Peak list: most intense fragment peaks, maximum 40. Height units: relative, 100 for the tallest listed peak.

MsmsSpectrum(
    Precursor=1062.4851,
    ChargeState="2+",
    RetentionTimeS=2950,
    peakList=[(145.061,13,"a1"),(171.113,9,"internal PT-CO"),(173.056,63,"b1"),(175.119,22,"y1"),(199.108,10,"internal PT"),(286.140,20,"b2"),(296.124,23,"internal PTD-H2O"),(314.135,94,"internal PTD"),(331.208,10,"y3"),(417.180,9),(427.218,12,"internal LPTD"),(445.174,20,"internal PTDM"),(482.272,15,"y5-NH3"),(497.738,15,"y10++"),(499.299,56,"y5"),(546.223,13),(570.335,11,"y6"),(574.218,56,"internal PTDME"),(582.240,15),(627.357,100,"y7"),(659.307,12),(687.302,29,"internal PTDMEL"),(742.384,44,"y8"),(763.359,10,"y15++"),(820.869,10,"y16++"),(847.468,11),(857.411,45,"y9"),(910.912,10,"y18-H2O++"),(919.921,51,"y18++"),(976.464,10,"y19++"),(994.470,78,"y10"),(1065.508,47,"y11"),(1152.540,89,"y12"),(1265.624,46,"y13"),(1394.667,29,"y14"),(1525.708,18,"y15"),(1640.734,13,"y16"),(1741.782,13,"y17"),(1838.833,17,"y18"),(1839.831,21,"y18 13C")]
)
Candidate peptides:
* [Carbamyl]-ELPTDMELSAHDDGAPAGVR (99%)
Elemental formula: C87H138N26O34S
Monoisotopic mass: 2122.9589 Da
Mass error: -1.6 ppm
Organism: Homo sapiens
Residues whose order the peaks leave open: P16-A17, G18-V19

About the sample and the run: Sample origin: Homo sapiens. Sample details: clinical group: histologically normal; time: adult; material: monocytes; extract: basic reversed-phase peptide fractionation; method: basic reversed-phase fractionation, LTQ Orbitrap Elite; fraction: 25. The proteins were cleaved with trypsin. Tandem mass spectra were obtained by HCD.